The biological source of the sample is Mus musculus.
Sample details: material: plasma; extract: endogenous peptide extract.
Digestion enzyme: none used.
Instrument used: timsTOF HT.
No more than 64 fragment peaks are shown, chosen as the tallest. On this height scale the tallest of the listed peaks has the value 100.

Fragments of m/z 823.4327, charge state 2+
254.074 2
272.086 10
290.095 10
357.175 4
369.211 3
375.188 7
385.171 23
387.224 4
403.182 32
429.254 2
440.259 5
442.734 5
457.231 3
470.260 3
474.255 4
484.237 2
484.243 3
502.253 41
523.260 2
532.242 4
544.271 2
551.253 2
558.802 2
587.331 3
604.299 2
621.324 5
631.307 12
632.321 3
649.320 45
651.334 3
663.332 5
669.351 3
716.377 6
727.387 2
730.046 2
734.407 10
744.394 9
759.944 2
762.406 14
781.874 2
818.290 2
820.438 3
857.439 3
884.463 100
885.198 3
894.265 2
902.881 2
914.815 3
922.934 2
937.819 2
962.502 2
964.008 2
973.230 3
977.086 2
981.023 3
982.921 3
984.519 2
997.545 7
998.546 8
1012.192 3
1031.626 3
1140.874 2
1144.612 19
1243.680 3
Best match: DSSLVFIPAEFRPAP (confidence 99%)
Formula: C77H116N18O22
Error: -0.2 ppm
Intensity explained: 79%
Bonds covered: 8 of 14
Taxon: Mus musculus
Annotation:
254.074 2 none
272.086 10 b3-H2O
290.095 10 b3
357.175 4 none
369.211 3 none
375.188 7 a4
385.171 23 b4-H2O
387.224 4 internal SSLV
403.182 32 b4
429.254 2 none
440.259 5 y4
442.734 5 y8++
457.231 3 none
470.260 3 none
474.255 4 a5
484.237 2 none
484.243 3 b5-H2O
502.253 41 b5
523.260 2 none
532.242 4 none
544.271 2 none
551.253 2 none
558.802 2 none
587.331 3 y5
604.299 2 none
621.324 5 a6
631.307 12 b6-H2O
632.321 3 none
649.320 45 b6
651.334 3 none
663.332 5 none
669.351 3 none
716.377 6 y6
727.387 2 none
730.046 2 none
734.407 10 a7
744.394 9 b7-H2O
759.944 2 none
762.406 14 b7
781.874 2 none
818.290 2 none
820.438 3 none
857.439 3 none
884.463 100 y8
885.198 3 none
894.265 2 none
902.881 2 none
914.815 3 none
922.934 2 none
937.819 2 none
962.502 2 none
964.008 2 none
973.230 3 none
977.086 2 none
981.023 3 none
982.921 3 none
984.519 2 none
997.545 7 y9
998.546 8 y9 13C
1012.192 3 none
1031.626 3 none
1140.874 2 none
1144.612 19 y10
1243.680 3 y11